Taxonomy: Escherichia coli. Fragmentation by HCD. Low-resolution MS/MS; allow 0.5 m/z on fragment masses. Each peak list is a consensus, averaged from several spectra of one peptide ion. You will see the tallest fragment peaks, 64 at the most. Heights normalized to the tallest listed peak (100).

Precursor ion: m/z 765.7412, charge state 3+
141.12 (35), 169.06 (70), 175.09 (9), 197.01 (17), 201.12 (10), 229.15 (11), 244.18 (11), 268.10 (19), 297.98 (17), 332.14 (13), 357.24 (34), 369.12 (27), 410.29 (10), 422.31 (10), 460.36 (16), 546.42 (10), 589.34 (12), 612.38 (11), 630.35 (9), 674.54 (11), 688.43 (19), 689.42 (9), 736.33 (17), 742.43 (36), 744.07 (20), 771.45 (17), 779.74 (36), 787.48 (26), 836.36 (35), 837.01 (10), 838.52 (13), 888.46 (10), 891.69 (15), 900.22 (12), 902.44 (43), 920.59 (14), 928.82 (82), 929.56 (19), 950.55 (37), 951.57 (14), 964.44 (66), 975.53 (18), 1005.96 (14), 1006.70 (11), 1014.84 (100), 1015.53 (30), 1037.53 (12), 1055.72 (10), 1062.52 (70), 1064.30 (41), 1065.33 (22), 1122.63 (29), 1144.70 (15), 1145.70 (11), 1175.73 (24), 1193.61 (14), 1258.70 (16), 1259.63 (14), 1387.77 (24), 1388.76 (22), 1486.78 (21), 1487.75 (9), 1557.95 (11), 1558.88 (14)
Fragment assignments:
175.09  y1 +R
460.36  y4 +TLA
589.34  y5 +E
688.43  y6 +V
787.48  y7 +V
950.55  y8 +Y
1144.70  y10 +GH
1258.70  y11 +N
1387.77  y12 +E
1486.78  y13 +V
744.07  y13^2+
1557.95  y14 +A
779.74  y14^2+
836.36  y15^2+ +L
900.22  y16^2+ +Q
928.82  y17^2+ +G
964.44  y18^2+ +A
1014.84  y19^2+ +T
1064.30  y20^2+ +V
742.43  y21^3+ +P
169.06  b2 +AP
268.10  b3 +V
369.12  b4 +T
1037.53  b11
229.15  y2-17
422.31  b5-18
141.12  a2
689.42  y6 M+1
951.57  y8 M+1
1145.70  y10 M+1
1259.63  y11 M+1
1388.76  y12 M+1
1487.75  y13 M+1
Interpretation: APVTAGQLAVENGHYVVETLAR
Confidence: 99%
Modifications: none
Formula: C101H163N29O32
Calculated mass: 2294.2019 Da
Intensity explained: 61%
Bonds covered: 18 of 21
Source protein: 4-hydroxythreonine-4-phosphate dehydrogenase (pdxA, P19624)
Protein's organism: Escherichia coli